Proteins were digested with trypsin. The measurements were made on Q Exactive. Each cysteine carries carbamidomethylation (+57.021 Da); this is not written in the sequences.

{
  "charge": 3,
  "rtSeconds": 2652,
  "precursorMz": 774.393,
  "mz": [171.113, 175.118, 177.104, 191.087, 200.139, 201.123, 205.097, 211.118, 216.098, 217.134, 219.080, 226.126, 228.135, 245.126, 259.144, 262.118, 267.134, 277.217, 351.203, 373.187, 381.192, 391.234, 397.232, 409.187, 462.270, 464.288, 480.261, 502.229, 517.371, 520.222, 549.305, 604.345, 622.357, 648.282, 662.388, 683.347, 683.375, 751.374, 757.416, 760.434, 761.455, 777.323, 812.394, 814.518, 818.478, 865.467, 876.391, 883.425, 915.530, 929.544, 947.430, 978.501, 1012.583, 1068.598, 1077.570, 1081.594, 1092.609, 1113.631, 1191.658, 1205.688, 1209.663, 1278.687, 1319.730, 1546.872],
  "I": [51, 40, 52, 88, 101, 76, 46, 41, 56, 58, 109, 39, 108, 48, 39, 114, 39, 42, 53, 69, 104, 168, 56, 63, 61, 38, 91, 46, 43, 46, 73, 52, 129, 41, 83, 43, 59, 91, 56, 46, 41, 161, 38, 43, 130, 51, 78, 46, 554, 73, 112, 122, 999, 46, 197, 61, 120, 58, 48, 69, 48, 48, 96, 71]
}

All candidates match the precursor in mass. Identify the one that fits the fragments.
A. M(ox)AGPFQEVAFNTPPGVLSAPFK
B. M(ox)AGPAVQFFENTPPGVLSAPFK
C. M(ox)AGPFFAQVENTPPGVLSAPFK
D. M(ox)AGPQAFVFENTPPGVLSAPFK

Pick A, M(ox)AGPFQEVAFNTPPGVLSAPFK.

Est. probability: 0.99
Fragment annotation: 391.23 y3+; 462.27 y4+; 549.31 y5+; 662.39 y6+; 761.46 y7+; 818.48 y8+; 915.53 y9+; 1012.58 y10+; 1113.63 y11+; 219.08 b2+; 520.22 b5+; 648.28 b6+; 777.32 b7+; 876.39 b8+; 947.43 b9+; 1209.66 y12-H2O+; 812.39 b8-CH4SO+; 883.43 b9-CH4SO+; 191.09 a2+; 171.11 int. VA; 201.12 int. LS; 216.10 int. NT; 217.13 int. PF-CO; 245.13 int. PF; 262.12 int. FN; 351.20 int. PPGV; 373.19 int. PFQ; 464.29 int. PPGVL; 502.23 int. PFQE